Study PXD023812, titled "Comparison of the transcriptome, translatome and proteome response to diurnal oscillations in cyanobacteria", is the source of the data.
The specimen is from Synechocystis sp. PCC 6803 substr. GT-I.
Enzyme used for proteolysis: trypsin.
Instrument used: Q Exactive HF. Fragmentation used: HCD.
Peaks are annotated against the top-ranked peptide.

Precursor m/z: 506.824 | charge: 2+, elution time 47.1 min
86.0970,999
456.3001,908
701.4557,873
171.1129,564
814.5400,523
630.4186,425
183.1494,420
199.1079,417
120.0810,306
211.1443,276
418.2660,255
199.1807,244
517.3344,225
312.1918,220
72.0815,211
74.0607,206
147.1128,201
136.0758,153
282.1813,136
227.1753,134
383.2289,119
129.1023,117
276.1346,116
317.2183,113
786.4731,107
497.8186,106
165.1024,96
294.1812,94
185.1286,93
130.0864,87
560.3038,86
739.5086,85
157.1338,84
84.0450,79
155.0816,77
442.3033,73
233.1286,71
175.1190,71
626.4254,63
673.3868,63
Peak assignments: 86.0970 is L/I immonium; 456.3001 is y9^2; 701.4557 is y7; 171.1129 is a2; 814.5400 is y8; 630.4186 is y6; 183.1494 is internal-PL-CO; 199.1079 is b2; 211.1443 is internal-PL; 418.2660 is y4; 517.3344 is y5; 312.1918 is b3; 72.0815 is V immonium; 74.0607 is a1; 147.1128 is y1; 282.1813 is internal-PLA; 383.2289 is b4; 129.1023 is y1-H2O; 317.2183 is y3; 497.8186 is p-H2O^2; 294.1812 is b3-H2O; 185.1286 is internal-LA; 130.0864 is y1-NH3; 157.1338 is internal-LA-CO
Possible peptides:
* TPLALVTGLK (confidence 0.99)
Calculated mass: 1011.6328 Da; Cleavages seen: 8 of 9; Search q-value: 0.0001; Protein match: Penicillin-binding protein 1A (ponA, Q55683); Residues: 161-170; Species: Synechocystis sp.; Measured neutral mass: 1011.633 Da; Order not fixed by the main ion series: G8-L9